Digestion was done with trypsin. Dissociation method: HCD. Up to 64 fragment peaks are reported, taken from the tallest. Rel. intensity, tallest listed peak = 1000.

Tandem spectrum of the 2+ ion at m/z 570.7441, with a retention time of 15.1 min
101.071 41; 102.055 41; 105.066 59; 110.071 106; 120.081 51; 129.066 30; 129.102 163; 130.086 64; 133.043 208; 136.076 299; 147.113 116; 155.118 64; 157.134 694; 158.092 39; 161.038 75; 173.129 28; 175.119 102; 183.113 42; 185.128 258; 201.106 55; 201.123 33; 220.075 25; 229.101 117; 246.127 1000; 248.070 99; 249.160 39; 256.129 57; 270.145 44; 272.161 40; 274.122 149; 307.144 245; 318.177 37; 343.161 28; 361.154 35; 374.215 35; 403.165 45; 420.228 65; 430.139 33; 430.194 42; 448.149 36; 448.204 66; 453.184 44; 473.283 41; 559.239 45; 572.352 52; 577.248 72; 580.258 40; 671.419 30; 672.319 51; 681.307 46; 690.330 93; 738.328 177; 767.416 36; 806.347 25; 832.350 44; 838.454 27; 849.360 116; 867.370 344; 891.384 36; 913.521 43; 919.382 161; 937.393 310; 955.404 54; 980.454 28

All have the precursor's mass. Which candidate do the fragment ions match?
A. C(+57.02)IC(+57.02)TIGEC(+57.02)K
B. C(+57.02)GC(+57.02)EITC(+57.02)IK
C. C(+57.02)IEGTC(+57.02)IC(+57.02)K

C
b and y ions matched in the spectrum: 5 for A, 3 for B and 10 for C.

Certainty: 0.99
Interpreted peaks: 102.055 -> immonium E, 129.102 -> y1-H2O, 130.086 -> y1-NH3, 133.043 -> a1, 147.113 -> y1, 246.127 -> a2, 274.122 -> b2, 307.144 -> y2, 361.154 -> y6-NH3^2+, 403.165 -> b3, 420.228 -> y3, 448.149 -> int EGTC(+57.02), 580.258 -> y4, 681.307 -> y5, 738.328 -> y6, 849.360 -> y7-H2O, 867.370 -> y7, 980.454 -> y8